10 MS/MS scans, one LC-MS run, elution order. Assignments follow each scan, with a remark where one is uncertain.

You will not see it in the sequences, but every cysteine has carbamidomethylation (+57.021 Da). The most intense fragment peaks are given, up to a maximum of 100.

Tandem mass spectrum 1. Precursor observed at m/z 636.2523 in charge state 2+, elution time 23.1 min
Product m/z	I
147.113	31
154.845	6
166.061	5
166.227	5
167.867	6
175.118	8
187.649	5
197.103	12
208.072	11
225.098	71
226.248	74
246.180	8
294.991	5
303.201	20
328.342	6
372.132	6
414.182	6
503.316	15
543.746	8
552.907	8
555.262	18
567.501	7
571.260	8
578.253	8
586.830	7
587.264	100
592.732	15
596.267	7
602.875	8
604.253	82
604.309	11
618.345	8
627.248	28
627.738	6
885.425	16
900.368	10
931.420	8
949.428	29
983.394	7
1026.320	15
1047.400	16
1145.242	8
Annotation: 147.11: y1 +K; 246.18: y2 +V; 303.20: y3 +G; 503.32: y5 +SL; 618.35: y6 +D; 900.37: y8 +S[+79.9663]D; 1047.40: y9 +M[+15.9949]; 592.73: y10++ +H; 225.10: b2 +SH; 372.13: b3 +M[+15.9949]; 1026.32: b9; 949.43: y9-H3PO4; 543.75: y10-H3PO4++; 197.10: a2; 587.26: p-H3PO4++; 604.25: p-CH4SO++; 627.25: p-H2O++; 627.74: p-NH3++
Sequence: SHM[+15.9949]S[+79.9663]DDSLGVK, 99%
Calculated mass: 1270.4901 Da | Stretches of unproven order: S4-D5, S7-L8

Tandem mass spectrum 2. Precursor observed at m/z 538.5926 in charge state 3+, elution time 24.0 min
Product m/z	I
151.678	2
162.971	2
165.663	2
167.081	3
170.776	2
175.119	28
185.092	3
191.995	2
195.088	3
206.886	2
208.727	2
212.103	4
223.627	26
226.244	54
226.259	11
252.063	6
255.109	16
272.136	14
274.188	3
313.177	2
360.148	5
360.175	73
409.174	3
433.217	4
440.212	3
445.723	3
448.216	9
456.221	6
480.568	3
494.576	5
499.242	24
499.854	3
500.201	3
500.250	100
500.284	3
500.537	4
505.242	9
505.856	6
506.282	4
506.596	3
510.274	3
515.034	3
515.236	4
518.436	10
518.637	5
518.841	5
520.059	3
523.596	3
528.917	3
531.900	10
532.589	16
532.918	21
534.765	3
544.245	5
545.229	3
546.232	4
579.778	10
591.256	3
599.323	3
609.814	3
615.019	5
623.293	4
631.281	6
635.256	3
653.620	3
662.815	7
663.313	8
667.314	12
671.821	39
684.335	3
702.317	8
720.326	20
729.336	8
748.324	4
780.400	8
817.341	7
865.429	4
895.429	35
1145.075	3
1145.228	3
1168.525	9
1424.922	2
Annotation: 175.12: y1 +R; 223.63: y3++ +RD; 360.18: y6++ +ASD; 579.78: y10++; 623.29: y11++ +S; 671.82: y12++ +P; 500.25: y13+++ +R; 272.14: b2 +DR; 456.22: b4 +PS; 667.31: b6 +PN; 780.40: b7 +L; 895.43: b8 +D; 448.22: b8++; 1168.53: b11 +ASD; 662.82: b12++ +R; 720.33: b13++ +D; 544.25: y4-NH3; 631.28: y5-NH3; 702.32: y6-NH3; 817.34: y7-NH3; 409.17: y7-NH3++; 663.31: y12-NH3++; 255.11: b2-NH3; 532.59: p-H2O+++; 532.92: p-NH3+++; 167.08: PS-H2O internal; 185.09: PS internal; 212.10: PN internal; 440.21: PNLD internal
Sequence: DRPSPNLDASDRDR, 99%
Calculated mass: 1612.7554 Da | Stretches of unproven order: P5-N6, A9-D11

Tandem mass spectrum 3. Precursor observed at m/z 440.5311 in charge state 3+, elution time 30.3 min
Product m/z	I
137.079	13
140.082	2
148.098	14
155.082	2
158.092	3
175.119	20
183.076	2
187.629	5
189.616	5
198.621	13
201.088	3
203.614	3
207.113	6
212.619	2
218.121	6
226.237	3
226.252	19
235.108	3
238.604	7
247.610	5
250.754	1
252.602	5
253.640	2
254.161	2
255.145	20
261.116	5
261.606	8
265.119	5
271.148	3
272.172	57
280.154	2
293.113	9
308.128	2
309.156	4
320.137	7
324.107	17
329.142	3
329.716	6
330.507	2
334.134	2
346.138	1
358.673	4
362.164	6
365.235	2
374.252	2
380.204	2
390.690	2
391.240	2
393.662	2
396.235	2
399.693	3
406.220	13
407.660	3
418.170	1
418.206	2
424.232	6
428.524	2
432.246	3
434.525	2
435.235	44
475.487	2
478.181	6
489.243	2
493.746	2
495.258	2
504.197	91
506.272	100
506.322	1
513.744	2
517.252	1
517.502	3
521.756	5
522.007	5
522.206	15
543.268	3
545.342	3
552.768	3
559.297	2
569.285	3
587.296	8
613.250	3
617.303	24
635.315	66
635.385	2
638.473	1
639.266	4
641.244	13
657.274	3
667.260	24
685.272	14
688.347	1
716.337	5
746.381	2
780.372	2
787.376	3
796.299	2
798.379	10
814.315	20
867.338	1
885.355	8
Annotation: 175.12: y1 +R; 272.17: y2 +P; 435.24: y3 +Y; 218.12: y3++; 506.27: y4 +A; 253.64: y4++; 635.32: y5 +E; 798.38: y6 +Y; 399.69: y6++; 324.11: b2 +RS[+79.9663]; 522.21: b4 +PT; 261.61: b4++; 685.27: b5 +Y; 814.32: b6 +E; 407.66: b6++; 885.36: b7 +A; 158.09: y1-NH3; 254.16: y2-H2O; 255.15: y2-NH3; 418.21: y3-NH3; 489.24: y4-NH3; 617.30: y5-H2O; 309.16: y5-H2O++; 780.37: y6-H2O; 390.69: y6-H2O++; 424.23: b4-H3PO4; 504.20: b4-H2O; 212.62: b4-H3PO4++; 252.60: b4-H2O++; 587.30: b5-H3PO4; 667.26: b5-H2O; 334.13: b5-H2O++; 716.34: b6-H3PO4; 796.30: b6-H2O; 358.67: b6-H3PO4++; 787.38: b7-H3PO4; 867.34: b7-H2O; 657.27: a5; 434.53: p-H2O+++; 183.08: EA-H2O internal; 201.09: EA internal; 207.11: AY-CO internal; 235.11: AY internal; 265.12: TY internal; 293.11: YE internal
Sequence: RS[+79.9663]PTYEAYPR, 99%
Calculated mass: 1318.5707 Da | Stretches of unproven order: R1-S2, P3-T4

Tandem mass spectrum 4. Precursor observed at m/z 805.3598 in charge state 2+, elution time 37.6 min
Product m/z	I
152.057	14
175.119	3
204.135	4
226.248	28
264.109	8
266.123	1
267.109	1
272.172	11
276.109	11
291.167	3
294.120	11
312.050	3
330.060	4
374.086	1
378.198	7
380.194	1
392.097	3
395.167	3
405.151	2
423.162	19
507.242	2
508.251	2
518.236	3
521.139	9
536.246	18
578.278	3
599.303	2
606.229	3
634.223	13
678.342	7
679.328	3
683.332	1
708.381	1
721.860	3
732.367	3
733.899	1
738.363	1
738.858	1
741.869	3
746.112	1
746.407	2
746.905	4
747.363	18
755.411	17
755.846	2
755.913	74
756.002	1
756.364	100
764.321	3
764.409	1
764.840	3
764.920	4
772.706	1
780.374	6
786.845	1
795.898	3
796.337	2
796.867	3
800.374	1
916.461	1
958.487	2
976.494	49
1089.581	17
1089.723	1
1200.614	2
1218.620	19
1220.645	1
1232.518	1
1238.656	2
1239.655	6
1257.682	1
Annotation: 204.14: y2 +GK; 291.17: y3 +S; 378.20: y4 +S; 507.24: y5 +E; 578.28: y6 +A; 679.33: y7 +T; 780.37: y8 +T; 976.49: y10 +PV; 1089.58: y11 +L; 1218.62: y12 +E; 678.34: y13++ +H; 721.86: y14++ +S; 392.10: b3 +S[+79.9663]SH; 521.14: b4 +E; 634.22: b5 +L; 1232.52: b11; 958.49: y10-H2O; 1200.61: y12-H2O; 294.12: b3-H3PO4; 374.09: b3-H2O; 423.16: b4-H3PO4; 536.25: b5-H3PO4; 732.37: b7-H3PO4; 606.23: a5; 756.36: p-H3PO4++; 267.11: HE internal; 380.19: HEL internal; 599.30: PVTTAE internal
Sequence: S[+79.9663]SHELPVTTAESSGK, 95%
Calculated mass: 1608.7032 Da | Protein match: Probable polyamine transporter At3g13620 (At3g13620, Q9LHN7) | Stretches of unproven order: P6-V7, G14-K15

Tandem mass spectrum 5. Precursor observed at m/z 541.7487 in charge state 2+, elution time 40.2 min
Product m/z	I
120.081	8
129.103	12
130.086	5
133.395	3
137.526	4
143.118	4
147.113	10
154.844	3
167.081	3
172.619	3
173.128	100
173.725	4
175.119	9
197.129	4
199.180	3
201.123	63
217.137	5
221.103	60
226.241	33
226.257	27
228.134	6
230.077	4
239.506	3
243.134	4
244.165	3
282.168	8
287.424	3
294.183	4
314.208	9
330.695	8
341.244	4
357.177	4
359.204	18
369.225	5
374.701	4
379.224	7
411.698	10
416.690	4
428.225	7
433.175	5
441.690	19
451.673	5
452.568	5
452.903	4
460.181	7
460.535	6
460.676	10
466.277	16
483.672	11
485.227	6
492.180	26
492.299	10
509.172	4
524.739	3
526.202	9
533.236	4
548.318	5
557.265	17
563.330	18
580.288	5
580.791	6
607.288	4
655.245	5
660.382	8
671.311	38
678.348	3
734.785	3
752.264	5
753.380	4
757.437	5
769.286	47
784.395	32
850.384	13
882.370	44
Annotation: 175.12: y1 +R; 359.20: y3 +PS; 526.20: y4 +S[+79.9663]; 655.25: y5 +E; 769.29: y6 +N; 882.37: y7 +L; 441.69: y7++; 201.12: b2 +SL; 314.21: b3 +L; 428.23: y4-H3PO4; 509.17: y4-NH3; 557.27: y5-H3PO4; 671.31: y6-H3PO4; 752.26: y6-NH3; 784.40: y7-H3PO4; 433.18: y7-NH3++; 173.13: a2; 533.24: p-NH3++; 228.13: LN internal; 357.18: LNE internal
Sequence: SLLNES[+79.9663]PSR, 99%
Calculated mass: 1081.4805 Da | Stretches of unproven order: S1-L2, P7-S8

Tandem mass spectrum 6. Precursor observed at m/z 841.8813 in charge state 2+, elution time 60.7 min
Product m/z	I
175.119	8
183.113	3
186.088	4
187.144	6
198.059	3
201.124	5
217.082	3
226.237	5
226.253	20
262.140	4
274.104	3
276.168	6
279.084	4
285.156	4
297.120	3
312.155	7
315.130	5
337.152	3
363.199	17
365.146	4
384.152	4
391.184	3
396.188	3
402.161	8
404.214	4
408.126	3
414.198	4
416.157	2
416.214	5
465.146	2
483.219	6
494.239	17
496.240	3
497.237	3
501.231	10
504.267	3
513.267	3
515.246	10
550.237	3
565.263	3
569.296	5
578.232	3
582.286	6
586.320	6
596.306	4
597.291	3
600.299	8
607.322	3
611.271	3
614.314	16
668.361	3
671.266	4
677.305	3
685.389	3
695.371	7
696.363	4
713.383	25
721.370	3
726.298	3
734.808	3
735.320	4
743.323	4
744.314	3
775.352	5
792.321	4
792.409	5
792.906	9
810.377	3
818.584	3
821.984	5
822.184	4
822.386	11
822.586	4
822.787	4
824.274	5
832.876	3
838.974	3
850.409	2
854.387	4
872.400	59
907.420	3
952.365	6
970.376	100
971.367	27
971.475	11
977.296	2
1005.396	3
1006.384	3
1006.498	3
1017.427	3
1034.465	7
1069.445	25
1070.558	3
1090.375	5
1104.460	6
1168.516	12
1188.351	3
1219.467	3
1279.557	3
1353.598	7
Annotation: 262.14: y2 +DK; 391.18: y3 +E; 504.27: y4 +L; 671.27: y5 +S[+79.9663]; 970.38: y8 +PSD; 1069.45: y9 +V; 1168.52: y10 +V; 1353.60: y12 +GQ; 677.31: y12++; 201.12: b2 +IS; 515.25: b5 +EGQ; 614.31: b6 +V; 713.38: b7 +V; 775.35: y7-H3PO4; 872.40: y8-H3PO4; 952.37: y8-H2O; 971.48: y9-H3PO4; 1279.56: y11-NH3; 183.11: b2-H2O; 312.16: b3-H2O; 497.24: b5-H2O; 596.31: b6-H2O; 597.29: b6-NH3; 695.37: b7-H2O; 696.36: b7-NH3; 586.32: a6; 685.39: a7; 832.88: p-H2O++; 186.09: GQ internal; 217.08: SE internal; 274.10: SEG internal; 285.16: GQV internal; 297.12: EGQ-H2O internal; 315.13: EGQ internal; 402.16: SEGQ internal; 414.20: EGQV internal
Sequence: ISEGQVVPSDS[+79.9663]LEDK, 98%
Calculated mass: 1681.7448 Da | Stretches of unproven order: I1-S2, G4-Q5, P8-D10, D14-K15

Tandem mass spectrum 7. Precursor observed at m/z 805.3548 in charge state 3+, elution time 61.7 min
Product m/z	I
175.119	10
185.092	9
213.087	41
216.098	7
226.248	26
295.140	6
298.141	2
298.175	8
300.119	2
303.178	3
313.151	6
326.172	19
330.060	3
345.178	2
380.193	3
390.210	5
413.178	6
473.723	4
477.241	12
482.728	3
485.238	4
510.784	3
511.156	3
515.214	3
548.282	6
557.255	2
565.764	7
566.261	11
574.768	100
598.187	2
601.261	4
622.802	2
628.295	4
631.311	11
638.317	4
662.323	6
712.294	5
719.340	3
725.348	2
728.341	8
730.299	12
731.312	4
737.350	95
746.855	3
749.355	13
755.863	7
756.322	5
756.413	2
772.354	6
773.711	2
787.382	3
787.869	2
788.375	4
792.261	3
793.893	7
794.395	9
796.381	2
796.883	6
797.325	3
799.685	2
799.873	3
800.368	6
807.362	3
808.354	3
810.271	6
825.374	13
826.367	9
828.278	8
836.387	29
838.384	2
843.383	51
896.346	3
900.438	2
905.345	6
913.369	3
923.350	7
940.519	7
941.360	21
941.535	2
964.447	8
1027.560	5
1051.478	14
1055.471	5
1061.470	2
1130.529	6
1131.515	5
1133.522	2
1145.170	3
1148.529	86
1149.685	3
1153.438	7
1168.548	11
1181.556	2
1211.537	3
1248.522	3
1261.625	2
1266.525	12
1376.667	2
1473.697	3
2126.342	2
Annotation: 175.12: y1 +R; 303.18: y2 +Q; 390.21: y3 +S; 477.24: y4 +S; 548.28: y5 +A; 662.32: y6 +N; 749.36: y7 +S; 836.39: y8 +S; 964.45: y9 +Q; 482.73: y9++; 1051.48: y10 +S; 1148.53: y11 +P; 574.77: y11++; 1261.63: y12 +I; 631.31: y12++; 1473.70: y14 +PD; 737.35: y14++; 793.89: y15++ +I; 216.10: b2 +SQ; 511.16: b4 +S[+79.9663]Q; 598.19: b5 +S; 828.28: b7 +TE; 941.36: b8 +I; 1153.44: b10 +PD; 1266.53: b11 +I; 473.72: y9-H2O++; 1130.53: y11-H2O; 565.76: y11-H2O++; 566.26: y11-NH3++; 622.80: y12-NH3++; 728.34: y14-H2O++; 413.18: b4-H3PO4; 601.26: b6-H3PO4; 730.30: b7-H3PO4; 810.27: b7-H2O; 843.38: b8-H3PO4; 923.35: b8-H2O; 1055.47: b10-H3PO4; 1168.55: b11-H3PO4; 1248.52: b11-H2O; 913.37: a8; 799.69: p-NH3+++; 185.09: PS internal; 213.09: PD internal; 295.14: PSQ-H2O internal; 298.18: IPS internal; 313.15: PSQ internal; 326.17: IPD internal; 638.32: PDIPSQ internal; 794.40: y15++ isotope
Sequence: SQS[+79.9663]QSTEIPDIPSQSSNASSQR, 75% / S[+79.9663]QSQSTEIPDIPSQSSNASSQR, 15%
The fragments leave the site open.

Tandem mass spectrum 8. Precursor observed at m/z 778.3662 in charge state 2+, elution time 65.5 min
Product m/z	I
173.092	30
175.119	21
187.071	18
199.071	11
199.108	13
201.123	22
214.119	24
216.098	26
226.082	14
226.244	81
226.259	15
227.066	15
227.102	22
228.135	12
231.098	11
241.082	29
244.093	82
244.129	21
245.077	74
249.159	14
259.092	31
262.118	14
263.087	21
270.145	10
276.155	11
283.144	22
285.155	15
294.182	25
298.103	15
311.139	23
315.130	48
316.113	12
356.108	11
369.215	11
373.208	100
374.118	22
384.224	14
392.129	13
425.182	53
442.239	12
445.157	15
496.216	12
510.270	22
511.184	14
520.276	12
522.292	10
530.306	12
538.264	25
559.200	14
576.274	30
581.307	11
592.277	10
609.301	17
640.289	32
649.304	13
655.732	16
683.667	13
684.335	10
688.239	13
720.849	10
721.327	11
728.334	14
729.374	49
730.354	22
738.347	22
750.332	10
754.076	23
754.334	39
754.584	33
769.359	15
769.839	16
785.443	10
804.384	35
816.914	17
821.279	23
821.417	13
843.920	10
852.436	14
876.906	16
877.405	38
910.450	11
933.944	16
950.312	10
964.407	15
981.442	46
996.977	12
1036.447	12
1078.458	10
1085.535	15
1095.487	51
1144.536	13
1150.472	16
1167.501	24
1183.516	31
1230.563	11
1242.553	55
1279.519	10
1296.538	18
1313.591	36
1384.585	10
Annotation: 276.16: y2 +EK; 373.21: y3 +P; 520.28: y4 +F; 640.29: y11++; 1036.45: b9; 1183.52: b10 +F; 728.33: b7-H3PO4; 1085.54: b10-H3PO4; 249.16: a2; 729.37: p-H3PO4++; 769.36: p-H2O++
Sequence: YLSSHS[+79.9663]APLFPEK, 45% / YLSS[+79.9663]HSAPLFPEK, 25% / YLS[+79.9663]SHSAPLFPEK, 15%
The fragments leave the site open.
Likely co-fragmented peptide: NEAFNCNNADIFK (2+), giving 244.09: b2; 294.18: y2; 315.13: b3; 522.29: y4; 821.42: y7; 981.44: y8; 1095.49: y9; 1242.55: y10; 1313.59: y11

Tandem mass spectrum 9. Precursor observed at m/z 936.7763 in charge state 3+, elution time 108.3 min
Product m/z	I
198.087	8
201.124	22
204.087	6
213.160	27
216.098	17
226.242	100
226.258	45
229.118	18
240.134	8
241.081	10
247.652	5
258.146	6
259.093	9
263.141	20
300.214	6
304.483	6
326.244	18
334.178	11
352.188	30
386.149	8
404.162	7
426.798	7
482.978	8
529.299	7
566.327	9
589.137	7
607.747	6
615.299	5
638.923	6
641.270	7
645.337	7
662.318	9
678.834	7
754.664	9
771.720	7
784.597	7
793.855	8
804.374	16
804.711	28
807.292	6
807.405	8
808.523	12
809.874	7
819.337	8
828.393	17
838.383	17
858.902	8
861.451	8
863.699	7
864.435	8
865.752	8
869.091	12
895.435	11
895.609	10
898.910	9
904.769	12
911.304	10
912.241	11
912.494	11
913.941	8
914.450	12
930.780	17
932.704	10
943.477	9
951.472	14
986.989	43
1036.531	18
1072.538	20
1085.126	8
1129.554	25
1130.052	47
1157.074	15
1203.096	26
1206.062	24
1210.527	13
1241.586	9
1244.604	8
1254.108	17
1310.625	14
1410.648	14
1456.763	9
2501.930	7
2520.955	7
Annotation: 1210.53: y11; 1410.65: y13 +TV; 809.87: y15++ +AH; 838.38: y16++ +G; 951.47: y18++ +LL; 986.99: y19++ +A; 1036.53: y20++ +V; 1129.55: y22++ +DA; 1203.10: y23++ +F; 1310.63: y25++ +NT; 404.16: b4; 386.15: b4-H2O; 819.34: b8-NH3; 1244.60: b13-NH3; 930.78: p-H2O+++; 240.13: TVG-H2O internal; 258.15: TVG internal; 1130.05: y22++ isotope
Sequence: GMNTFDAVALLGAHTVGQGNCGLFSDR, 90%
Calculated mass: 2807.3119 Da | Protein match: Peroxidase 57 (PER57, Q43729) | Stretches of unproven order: G1-M2, N3-T4, D6-A7, A13-H14, T15-V16, G17-R27

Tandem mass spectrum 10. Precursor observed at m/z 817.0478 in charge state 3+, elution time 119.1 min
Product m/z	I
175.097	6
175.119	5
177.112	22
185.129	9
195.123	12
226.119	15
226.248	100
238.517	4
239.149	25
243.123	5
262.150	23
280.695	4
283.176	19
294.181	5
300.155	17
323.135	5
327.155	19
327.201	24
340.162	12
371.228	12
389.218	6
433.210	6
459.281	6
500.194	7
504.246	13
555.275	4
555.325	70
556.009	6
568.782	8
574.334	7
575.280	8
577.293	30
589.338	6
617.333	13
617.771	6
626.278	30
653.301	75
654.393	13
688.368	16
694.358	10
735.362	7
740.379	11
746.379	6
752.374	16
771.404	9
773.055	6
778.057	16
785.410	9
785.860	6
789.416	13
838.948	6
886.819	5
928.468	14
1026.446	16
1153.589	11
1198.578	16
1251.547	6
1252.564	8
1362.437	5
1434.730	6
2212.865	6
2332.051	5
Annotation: 175.12: y1 +R; 262.15: y2 +S; 653.30: y5 +PLT[+79.9663]; 327.16: y5++; 752.37: y6 +V; 1026.45: y8 +NC; 1251.55: y10 +PQ; 626.28: y10++; 185.13: b2 +IA; 300.16: b3 +D; 504.25: b5 +FG; 617.33: b6 +L; 688.37: b7 +A; 789.42: b8 +T; 1198.58: b11 +FFD; 555.33: y5-H3PO4; 654.39: y6-H3PO4; 928.47: y8-H3PO4; 1153.59: y10-H3PO4; 577.29: y10-H3PO4++; 617.77: y10-NH3++; 771.40: b8-H2O; 589.34: a6; 226.12: PQ internal; 340.16: PQN internal; 389.22: FGLA internal; 433.21: DFGL internal; 500.19: PQNC internal
Sequence: IADFGLATFFDPQNCVPLT[+79.9663]SR, 90% / IADFGLATFFDPQNCVPLTS[+79.9663]R, 10%
The fragments leave the site open.
Calculated mass: 2448.1185 Da | Stretches of unproven order: I1-A2, F4-G5, F9-D11, P12-Q13, N14-C15, P17-T19

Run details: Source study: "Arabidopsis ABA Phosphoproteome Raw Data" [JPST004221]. The origin of the sample is Arabidopsis thaliana. Sample conditions: strain: Col-0; genotype: wild type; material: root; treatment: abscisic acid (ABA); dose: 50 µM; time: 0 min; extract: phosphopeptide enrichment (HAMMOC). Digest: trypsin. The measurements used Q Exactive as the mass spectrometer and HCD for fragmentation.